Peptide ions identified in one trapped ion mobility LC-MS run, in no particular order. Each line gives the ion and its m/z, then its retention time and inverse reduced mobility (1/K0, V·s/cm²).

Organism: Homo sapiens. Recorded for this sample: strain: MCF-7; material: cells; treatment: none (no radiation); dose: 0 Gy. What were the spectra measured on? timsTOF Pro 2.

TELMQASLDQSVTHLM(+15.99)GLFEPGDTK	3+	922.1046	74.3	1.016
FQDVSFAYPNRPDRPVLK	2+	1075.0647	34.7	1.243
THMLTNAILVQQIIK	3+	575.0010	53.4	0.883
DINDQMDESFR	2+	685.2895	29.3	0.956
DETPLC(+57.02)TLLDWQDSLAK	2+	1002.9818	83.9	1.177
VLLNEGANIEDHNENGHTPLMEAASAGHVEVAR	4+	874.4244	39.4	1.095
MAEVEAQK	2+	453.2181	0.3	0.816
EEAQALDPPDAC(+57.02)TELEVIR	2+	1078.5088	54.0	1.232
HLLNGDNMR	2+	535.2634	7.0	0.889
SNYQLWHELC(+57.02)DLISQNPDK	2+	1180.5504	75.9	1.287
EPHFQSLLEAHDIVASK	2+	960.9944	41.1	1.200
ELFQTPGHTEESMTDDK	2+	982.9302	24.5	1.133
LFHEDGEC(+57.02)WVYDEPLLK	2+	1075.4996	58.9	1.212
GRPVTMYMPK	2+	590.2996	14.2	0.941
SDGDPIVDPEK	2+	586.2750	15.1	0.903
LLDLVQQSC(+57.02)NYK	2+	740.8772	36.3	1.025
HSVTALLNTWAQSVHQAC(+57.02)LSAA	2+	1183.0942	67.8	1.287
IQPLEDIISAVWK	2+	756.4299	84.0	1.024
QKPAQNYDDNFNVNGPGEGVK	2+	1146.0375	20.4	1.215
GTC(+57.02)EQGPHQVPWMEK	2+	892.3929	19.6	1.125
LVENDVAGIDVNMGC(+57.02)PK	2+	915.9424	43.5	1.118
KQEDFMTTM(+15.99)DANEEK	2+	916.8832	9.7	1.084
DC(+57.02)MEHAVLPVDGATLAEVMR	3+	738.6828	67.2	1.020
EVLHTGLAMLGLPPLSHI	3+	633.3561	77.7	0.875
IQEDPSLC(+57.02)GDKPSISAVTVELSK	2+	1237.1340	47.9	1.315
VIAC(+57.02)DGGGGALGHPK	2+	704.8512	7.5	1.058
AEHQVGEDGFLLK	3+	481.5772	25.1	0.806
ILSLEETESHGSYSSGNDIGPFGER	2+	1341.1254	46.4	1.346
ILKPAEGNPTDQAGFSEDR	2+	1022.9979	20.6	1.169
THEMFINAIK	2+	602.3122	24.0	0.944
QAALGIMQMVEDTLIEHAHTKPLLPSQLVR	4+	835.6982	81.4	0.955
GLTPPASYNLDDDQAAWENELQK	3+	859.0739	59.8	0.980
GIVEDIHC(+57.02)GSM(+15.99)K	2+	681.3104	11.0	0.973
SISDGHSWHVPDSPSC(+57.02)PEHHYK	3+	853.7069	13.9	1.006
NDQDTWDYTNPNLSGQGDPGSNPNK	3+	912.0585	34.8	0.990
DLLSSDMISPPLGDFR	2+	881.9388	77.9	1.114
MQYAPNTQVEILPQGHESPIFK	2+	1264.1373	52.0	1.324
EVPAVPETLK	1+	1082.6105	26.8	1.113
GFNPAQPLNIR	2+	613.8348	38.4	0.905
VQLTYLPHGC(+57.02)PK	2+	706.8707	22.0	1.027
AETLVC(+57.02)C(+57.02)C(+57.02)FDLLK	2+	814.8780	59.8	1.085
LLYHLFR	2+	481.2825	31.1	0.871
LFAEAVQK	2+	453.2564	14.6	0.798
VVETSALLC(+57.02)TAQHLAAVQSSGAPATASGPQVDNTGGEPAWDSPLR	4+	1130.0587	73.7	1.214
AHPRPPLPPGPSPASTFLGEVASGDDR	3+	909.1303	51.8	1.017
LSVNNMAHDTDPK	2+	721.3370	10.6	1.045
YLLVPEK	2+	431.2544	35.1	0.811
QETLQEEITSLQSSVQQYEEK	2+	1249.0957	73.0	1.297
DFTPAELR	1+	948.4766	27.8	1.220
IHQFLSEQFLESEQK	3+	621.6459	40.4	0.856
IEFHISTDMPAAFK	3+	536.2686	53.7	0.835
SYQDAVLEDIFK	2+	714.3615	67.7	1.005
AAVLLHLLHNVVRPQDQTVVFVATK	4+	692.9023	62.5	0.946
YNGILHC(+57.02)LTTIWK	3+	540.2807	61.1	0.788
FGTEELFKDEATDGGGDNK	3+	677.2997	32.6	0.871
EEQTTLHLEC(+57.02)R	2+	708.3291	10.9	0.983
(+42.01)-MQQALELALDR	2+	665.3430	80.8	1.013
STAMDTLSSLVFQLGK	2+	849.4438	82.8	1.099
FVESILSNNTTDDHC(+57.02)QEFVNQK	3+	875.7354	38.8	0.983